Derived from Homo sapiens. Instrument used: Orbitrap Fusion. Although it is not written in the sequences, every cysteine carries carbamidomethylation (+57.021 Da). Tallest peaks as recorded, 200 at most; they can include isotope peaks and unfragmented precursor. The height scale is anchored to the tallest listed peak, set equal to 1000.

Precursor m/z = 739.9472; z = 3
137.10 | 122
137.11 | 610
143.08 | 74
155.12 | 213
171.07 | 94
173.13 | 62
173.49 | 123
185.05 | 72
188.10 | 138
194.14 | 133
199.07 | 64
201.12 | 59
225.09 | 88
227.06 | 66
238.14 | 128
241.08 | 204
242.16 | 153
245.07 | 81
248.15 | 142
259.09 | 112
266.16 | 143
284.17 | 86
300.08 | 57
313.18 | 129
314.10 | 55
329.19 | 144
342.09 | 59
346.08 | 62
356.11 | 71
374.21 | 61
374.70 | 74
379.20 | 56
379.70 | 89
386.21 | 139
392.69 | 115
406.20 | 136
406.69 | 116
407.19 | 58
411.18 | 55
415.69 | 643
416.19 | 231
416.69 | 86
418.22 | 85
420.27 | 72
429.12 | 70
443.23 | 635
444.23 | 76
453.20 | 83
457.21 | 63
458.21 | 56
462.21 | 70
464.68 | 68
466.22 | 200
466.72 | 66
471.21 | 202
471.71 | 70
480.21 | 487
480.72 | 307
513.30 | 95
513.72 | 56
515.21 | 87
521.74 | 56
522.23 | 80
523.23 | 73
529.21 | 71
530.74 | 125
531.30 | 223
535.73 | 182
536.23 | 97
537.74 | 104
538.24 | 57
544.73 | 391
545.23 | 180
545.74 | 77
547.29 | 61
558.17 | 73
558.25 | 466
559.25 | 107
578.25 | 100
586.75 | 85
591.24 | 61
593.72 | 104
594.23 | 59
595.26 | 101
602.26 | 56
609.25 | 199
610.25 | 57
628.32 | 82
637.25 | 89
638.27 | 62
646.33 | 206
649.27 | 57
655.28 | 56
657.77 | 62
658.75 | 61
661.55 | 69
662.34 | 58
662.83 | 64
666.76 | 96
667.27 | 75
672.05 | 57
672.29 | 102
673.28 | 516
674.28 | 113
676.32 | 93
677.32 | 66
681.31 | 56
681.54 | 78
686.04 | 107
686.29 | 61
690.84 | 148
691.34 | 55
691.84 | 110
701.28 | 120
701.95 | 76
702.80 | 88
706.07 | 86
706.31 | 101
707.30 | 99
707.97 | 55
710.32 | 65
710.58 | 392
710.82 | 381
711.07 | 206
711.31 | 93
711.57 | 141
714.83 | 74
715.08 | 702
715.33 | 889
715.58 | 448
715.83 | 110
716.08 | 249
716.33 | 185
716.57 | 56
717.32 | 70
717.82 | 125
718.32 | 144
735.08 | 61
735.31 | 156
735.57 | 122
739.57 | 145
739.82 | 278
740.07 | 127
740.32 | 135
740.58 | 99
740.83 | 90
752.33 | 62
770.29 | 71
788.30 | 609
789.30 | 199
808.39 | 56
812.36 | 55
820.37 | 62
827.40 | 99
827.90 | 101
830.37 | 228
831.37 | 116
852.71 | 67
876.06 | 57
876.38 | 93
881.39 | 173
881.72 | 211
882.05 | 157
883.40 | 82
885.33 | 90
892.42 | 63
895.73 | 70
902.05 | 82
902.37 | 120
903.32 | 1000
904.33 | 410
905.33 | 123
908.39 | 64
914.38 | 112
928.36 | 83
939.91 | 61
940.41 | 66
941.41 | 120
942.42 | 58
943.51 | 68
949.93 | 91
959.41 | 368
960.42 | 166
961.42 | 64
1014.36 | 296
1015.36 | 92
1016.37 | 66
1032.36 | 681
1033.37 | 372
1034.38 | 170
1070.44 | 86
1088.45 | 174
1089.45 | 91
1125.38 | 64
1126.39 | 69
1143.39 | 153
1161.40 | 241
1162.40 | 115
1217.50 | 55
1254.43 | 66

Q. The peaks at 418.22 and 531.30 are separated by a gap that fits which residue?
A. Peak-to-peak difference 113.08; matches leucine or isoleucine (L/I), residue mass 113.08.

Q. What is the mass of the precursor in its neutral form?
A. By the relation M = (m/z − 1.00728) × 3, M is 2216.820 Da.

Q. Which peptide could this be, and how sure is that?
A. GK(+8.01)HSLDS(+79.97)DEEEDDDDGGSSK(+8.01)
Conf.: secure

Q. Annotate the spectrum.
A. 137.11 is y(1)-H2O+; 155.12 is y(1)+; 173.13 is internal SL-CO; 194.14 is b(2)+; 201.12 is internal SL; 225.09 is internal HS; 227.06 is internal DE-H2O; 241.08 is internal EE-H2O; 242.16 is y(2)+; 245.07 is internal DE; 259.09 is internal EE; 266.16 is b(5)++; 313.18 is b(3)-H2O+; 329.19 is y(3)+; 346.08 is internal DDD; 386.21 is y(4)+; 415.69 is b(8)-H3PO4++; 416.19 is b(8)-H3PO4++ M+1; 416.69 is b(8)-H3PO4++ M+2; 418.22 is b(4)+; 443.23 is y(5)+; 444.23 is y(5)+ M+1; 453.20 is internal HSLD; 464.68 is b(8)++; 480.21 is b(9)-H3PO4++; 480.72 is b(9)-H3PO4++ M+1; 513.30 is b(5)-H2O+; 531.30 is b(5)+; 544.73 is b(10)-H3PO4++; 545.23 is b(10)-H3PO4++ M+1; 545.74 is b(10)-H3PO4++ M+2; 558.25 is y(6)+; 559.25 is y(6)+ M+1; 593.72 is b(10)++; 594.23 is b(10)++ M+1; 609.25 is b(11)-H3PO4++; 628.32 is b(6)-H2O+; 646.33 is b(6)+; 666.76 is b(12)-H3PO4++; 667.27 is b(12)-H3PO4++ M+1; 673.28 is y(7)+; 674.28 is y(7)+ M+1; 770.29 is y(8)-H2O+; 788.30 is y(8)+; 789.30 is y(8)+ M+1; 830.37 is b(8)-H3PO4+; 831.37 is b(8)-H3PO4+ M+1; 903.32 is y(9)+; 904.33 is y(9)+ M+1; 905.33 is y(9)+ M+2; 928.36 is b(8)+; 959.41 is b(9)-H3PO4+; 960.42 is b(9)-H3PO4+ M+1; 961.42 is b(9)-H3PO4+ M+2; 1014.36 is y(10)-H2O+; 1015.36 is y(10)-H2O+ M+1; 1016.37 is y(10)-H2O+ M+2; 1032.36 is y(10)+; 1033.37 is y(10)+ M+1; 1034.38 is y(10)+ M+2; 1088.45 is b(10)-H3PO4+; 1089.45 is b(10)-H3PO4+ M+1; 1143.39 is y(11)-H2O+; 1161.40 is y(11)+; 1162.40 is y(11)+ M+1; 1217.50 is b(11)-H3PO4+

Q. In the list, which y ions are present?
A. y1, y2, y3, y4, y5, y6, y7, y8, y9, y10 and y11.

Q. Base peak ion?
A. m/z: 903.32 | Ion: y(9)+ | Description: the last 9 residues (DDDDGGSSK), charge 1+

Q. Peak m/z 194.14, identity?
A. m/z: 194.14 | Ion: b(2)+ | Description: the first 2 residues (GK), charge 1+